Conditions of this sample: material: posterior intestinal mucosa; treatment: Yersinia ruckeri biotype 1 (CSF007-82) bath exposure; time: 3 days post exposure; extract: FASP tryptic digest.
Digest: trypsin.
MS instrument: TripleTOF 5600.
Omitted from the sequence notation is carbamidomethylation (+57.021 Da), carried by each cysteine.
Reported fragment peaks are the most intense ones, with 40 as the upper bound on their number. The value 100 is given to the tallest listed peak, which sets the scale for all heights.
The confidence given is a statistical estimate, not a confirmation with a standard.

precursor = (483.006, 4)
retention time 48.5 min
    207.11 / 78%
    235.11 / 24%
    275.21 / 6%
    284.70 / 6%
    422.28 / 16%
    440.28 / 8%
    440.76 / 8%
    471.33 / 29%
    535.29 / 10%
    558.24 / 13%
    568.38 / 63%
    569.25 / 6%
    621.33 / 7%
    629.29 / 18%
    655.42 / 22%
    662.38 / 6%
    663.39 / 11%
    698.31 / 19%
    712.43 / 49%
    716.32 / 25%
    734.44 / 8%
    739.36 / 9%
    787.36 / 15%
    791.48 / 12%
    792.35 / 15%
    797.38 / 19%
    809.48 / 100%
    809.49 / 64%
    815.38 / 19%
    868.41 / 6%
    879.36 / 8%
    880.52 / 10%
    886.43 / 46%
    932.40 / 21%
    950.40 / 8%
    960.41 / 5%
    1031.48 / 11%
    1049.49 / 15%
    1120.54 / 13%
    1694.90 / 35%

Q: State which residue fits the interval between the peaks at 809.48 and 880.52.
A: The gap is 71.04, which matches alanine (A), residue mass 71.04.

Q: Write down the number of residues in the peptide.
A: The peptide has 18 residues.

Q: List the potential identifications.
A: AYFSHWASVAPGSPPVKK - 99%

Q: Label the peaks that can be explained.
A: a2 207.11 | b2 235.11 | y2 275.21 | y5^2 284.70 | internal PPVK 422.28 | y9^2 440.76 | y4 471.33 | internal PGSPPV 535.29 | internal FSHW 558.24 | y5 568.38 | y6 655.42 | y13^2 662.38 | y7 712.43 | y8-H2O 791.48 | b6 792.35 | y8 809.48 | y9 880.52 | b8-H2O 932.40 | b8 950.40 | b9-H2O 1031.48 | b9 1049.49 | b10 1120.54 | y16 1694.90

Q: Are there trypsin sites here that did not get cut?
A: Number missed: 1, directly after K17.

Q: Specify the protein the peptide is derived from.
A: Globin domain-containing protein (A0A8C7UJS8), residues 126 to 143 (shared; other genes: 1).